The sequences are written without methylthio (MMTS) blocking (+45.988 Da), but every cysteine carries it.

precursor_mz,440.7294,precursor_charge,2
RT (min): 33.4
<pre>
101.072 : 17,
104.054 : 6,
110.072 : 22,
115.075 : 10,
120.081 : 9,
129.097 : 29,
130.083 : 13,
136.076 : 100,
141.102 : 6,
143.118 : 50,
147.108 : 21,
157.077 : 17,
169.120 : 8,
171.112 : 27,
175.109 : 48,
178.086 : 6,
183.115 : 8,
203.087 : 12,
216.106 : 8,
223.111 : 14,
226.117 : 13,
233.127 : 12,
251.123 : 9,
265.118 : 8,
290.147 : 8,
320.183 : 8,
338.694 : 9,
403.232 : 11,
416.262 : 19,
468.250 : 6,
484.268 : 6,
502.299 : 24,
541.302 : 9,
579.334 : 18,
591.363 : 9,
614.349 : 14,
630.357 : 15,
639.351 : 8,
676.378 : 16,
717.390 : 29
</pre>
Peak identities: 290.147 y2, 403.232 y3, 502.299 y4, 630.357 y5, 717.390 y6, 223.111 a2, 101.072 immonium Q, 136.076 immonium Y
Top candidate: YSQVLDR
Confidence: 0.99
Formula: C38H61N11O13 | Theoretical neutral mass: 879.4450 Da | Bond coverage: 5 of 6 | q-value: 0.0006 | Measured neutral mass: 879.444 Da

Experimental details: The material is from Gallus gallus. Sample conditions: strain: specific-pathogen-free White Leghorn; material: spleen; time: 4 days post-infection. For digestion, trypsin was used. Tandem mass spectra were obtained on Q Exactive.